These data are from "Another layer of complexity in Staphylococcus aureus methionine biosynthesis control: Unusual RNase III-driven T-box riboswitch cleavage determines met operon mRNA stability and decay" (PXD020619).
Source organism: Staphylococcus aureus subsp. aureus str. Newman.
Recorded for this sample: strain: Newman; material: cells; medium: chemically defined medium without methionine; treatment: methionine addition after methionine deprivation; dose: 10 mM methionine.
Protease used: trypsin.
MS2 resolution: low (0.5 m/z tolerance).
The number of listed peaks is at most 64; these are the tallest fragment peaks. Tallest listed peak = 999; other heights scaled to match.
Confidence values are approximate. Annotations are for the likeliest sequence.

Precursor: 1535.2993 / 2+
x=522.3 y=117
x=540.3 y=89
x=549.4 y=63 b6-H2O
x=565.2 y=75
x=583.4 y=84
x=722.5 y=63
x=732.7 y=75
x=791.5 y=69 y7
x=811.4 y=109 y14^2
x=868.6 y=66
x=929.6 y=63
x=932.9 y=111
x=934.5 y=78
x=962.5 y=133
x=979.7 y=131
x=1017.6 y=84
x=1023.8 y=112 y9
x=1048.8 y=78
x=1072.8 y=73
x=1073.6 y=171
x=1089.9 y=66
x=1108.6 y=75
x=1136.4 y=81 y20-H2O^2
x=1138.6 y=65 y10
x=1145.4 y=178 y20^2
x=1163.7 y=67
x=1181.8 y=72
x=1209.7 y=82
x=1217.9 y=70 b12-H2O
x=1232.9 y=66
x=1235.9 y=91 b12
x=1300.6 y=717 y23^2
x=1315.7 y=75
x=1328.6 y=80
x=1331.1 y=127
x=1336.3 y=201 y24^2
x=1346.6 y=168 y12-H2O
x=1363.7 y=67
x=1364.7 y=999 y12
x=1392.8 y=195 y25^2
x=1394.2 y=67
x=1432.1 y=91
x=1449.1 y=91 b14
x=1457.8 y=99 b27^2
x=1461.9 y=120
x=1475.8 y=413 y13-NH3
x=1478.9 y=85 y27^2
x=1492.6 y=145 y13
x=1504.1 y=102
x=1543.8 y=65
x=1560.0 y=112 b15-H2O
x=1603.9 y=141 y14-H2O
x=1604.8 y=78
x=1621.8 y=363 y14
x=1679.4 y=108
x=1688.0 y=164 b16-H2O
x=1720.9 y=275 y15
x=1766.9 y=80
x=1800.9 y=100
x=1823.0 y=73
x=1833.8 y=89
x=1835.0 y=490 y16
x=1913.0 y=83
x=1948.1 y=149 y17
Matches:
  LGDLAPTLLDLLNVEQPEDMTGESLIK[Label:13C(6)15N(2)]H - 0.99
Formula: C128[13C]6H221N31[15N]2O46S
Calculated mass: 3068.5831 Da
Precursor error: +0.3 ppm
Share of listed intensity explained: 63%
Bonds covered: 15 of 27
Stretches of unproven order: G2-D3, P6-L8, L9-L11, P17-E18, M20-T21, G22-K27